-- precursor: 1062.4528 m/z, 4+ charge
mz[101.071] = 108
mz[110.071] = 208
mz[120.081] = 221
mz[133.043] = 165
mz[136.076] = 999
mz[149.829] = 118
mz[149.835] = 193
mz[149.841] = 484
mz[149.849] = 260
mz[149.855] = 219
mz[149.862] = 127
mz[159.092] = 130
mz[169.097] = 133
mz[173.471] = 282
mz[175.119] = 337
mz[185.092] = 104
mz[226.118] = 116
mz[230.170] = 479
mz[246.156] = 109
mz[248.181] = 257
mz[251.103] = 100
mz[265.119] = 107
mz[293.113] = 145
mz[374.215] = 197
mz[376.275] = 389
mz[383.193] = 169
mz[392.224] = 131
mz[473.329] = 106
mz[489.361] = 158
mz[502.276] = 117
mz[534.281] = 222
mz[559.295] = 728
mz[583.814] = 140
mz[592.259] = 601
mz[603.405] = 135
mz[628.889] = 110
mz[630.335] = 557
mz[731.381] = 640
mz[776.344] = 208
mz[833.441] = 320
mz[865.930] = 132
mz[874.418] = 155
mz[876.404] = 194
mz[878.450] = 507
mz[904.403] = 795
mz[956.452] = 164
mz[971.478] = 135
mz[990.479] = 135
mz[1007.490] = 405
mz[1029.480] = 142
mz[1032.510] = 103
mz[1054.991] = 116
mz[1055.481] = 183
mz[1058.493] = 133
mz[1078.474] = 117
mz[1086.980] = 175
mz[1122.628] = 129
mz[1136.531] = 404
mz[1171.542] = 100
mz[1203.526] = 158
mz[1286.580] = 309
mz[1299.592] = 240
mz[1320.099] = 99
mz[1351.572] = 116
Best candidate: [+229.1629]-DSC[+57.0215]PSQPGLDPIHNYM[+15.9949]DYSYDSC[+57.0215]YEEFTAGQQAR
Chance of being right: 99%
Mods: a TMT 6/10/11-plex tag on the N-terminus, carbamidomethylation on C3, oxidation on M16 and carbamidomethylation on C23
Molecular formula: C178[13C]4H261N46[15N]O65S3
Precursor error: -0.2 ppm
Matched intensity: 64%
Bonds covered: 17 of 33
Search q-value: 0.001
Residues the ladder does not order: D1-C3, P4-S5, P7-D10, P11-N14, Y15-D17, Y18-C23
Explained peaks: 175.12 (y1), 246.16 (y2), 374.22 (y3), 502.28 (y4), 559.30 (y5), 630.34 (y6), 731.38 (y7), 878.45 (y8), 1007.49 (y9), 1136.53 (y10), 1299.59 (y11), 592.26 (b3), 776.34 (b5), 904.40 (b6), 1286.58 (b10), 874.42 (b14++), 1086.98 (b17++), 1078.47 (b17-NH3++), 1203.53 (b19-NH3++), 876.40 (a6), 185.09 (int(PS)), 226.12 (int(QP)), 251.10 (int(YS)), 265.12 (int(YE-CO)), 293.11 (int(YE)), 383.19 (int(PGLD)), 101.07 (immonium Q), 110.07 (immonium H), 120.08 (immonium F), 133.04 (immonium C(cam)), 136.08 (immonium Y), 230.17 (whole tag)

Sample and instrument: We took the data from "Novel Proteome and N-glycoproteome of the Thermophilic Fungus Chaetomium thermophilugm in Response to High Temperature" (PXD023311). Source organism: Thermochaetoides thermophila. Experimental condition: strain: CGMCC 3.17990; material: mycelium; medium: CCM medium; time: 3 days growth; temperature: 30, 50 and 55 °C mixed in one TMT set; fraction: 4. Protease used: trypsin. Acquisition details: instrument Q Exactive Plus, fragmentation HCD.